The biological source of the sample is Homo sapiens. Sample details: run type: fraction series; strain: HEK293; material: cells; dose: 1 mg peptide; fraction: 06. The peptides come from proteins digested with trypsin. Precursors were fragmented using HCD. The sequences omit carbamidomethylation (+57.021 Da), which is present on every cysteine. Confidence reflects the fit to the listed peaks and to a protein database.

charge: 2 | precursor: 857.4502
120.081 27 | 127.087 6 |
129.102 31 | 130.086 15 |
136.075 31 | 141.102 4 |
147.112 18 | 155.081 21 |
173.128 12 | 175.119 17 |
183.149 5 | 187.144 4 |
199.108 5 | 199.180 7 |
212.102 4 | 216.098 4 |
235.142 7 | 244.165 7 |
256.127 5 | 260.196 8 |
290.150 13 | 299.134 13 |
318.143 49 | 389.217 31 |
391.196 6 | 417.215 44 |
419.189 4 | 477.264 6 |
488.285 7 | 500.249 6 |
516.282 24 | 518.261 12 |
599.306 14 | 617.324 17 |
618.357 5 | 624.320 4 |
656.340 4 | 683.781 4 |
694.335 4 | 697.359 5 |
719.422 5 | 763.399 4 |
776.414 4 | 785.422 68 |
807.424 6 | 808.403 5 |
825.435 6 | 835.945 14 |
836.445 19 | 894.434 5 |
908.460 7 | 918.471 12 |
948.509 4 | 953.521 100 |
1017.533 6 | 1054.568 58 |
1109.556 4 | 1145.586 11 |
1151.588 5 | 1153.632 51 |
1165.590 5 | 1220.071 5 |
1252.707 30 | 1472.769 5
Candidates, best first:
1) (+43.01)-TPGYVVTPHTMNLLK (high, 99%)
Theoretical neutral mass: 1712.8920 Da; Mass error: -3.6 ppm; Intensity explained: 64%; Cleavages seen: 9 of 14; Species: Homo sapiens; Precursor neutral mass: 1712.886 Da; Order not shown by the fragments: P2-G3, P8-T10, M11-L13
Ions assigned: int. PG-CO 127.09, y1-H2O 129.10, y1-NH3 130.09, imm. Y 136.08, y1 147.11, int. PG 155.08, int. TP 199.11, y2 260.20, b3 299.13, int. PGY 318.14, int. PGYV 417.22, y8(2+) 477.26, int. PGYVV 516.28, int. PGYVVT 617.32, y5 618.36, int. PHTMNL 694.34, y14-H2O(2+) 776.41, y14(2+) 785.42, y8 953.52, y9 1054.57, y10 1153.63, y11 1252.71